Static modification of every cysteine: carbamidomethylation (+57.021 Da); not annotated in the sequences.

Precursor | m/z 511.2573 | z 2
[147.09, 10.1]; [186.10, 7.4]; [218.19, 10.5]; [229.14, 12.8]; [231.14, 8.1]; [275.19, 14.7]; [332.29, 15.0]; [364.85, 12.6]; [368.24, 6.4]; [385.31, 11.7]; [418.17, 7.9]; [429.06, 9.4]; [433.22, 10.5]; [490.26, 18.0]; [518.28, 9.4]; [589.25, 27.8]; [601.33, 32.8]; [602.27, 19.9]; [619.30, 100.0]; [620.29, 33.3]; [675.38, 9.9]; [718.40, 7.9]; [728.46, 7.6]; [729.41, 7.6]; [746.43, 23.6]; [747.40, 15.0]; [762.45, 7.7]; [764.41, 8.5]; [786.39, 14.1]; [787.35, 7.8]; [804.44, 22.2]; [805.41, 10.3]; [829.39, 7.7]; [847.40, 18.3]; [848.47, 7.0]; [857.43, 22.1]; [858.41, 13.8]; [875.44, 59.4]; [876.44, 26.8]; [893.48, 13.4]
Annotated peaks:
m/z 147.09: y1 +K
m/z 218.19: y2 +A
m/z 275.19: y3 +G
m/z 332.29: y4 +G
m/z 518.28: y6 +DA
m/z 589.25: y7 +A
m/z 433.22: b3 +EFR
m/z 619.30: b5 +AD
m/z 747.40: b7 +AG
m/z 804.44: b8 +G
m/z 875.44: b9 +A
m/z 728.46: y8-NH3
m/z 601.33: b5-H2O
m/z 786.39: b8-H2O
m/z 857.43: b9-H2O
m/z 847.40: a9
m/z 620.29: b5+i
m/z 805.41: b8+i
m/z 876.44: b9+i
Peptide call: EFRADAGGAK
Probability correct: 0.99
Elemental formula: C43H68N14O15 | Theoretical neutral mass: 1020.4989 Da | Error: +1.2 ppm | Backbone bonds with an ion: 7 of 9 | Observed mass: 1020.500 Da | Order taken from the database: E1-R3

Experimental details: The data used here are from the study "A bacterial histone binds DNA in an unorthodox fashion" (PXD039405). Experimental condition: organism: Bdellovibrio bacteriovorus; material: cells; extract: sucrose gradient top fraction (soluble cytosolic proteins); method: LTQ Orbitrap Velos, CID, 120 min stepped gradient. Protease used: trypsin. These are CID spectra. MS2 resolution: low (0.5 m/z tolerance).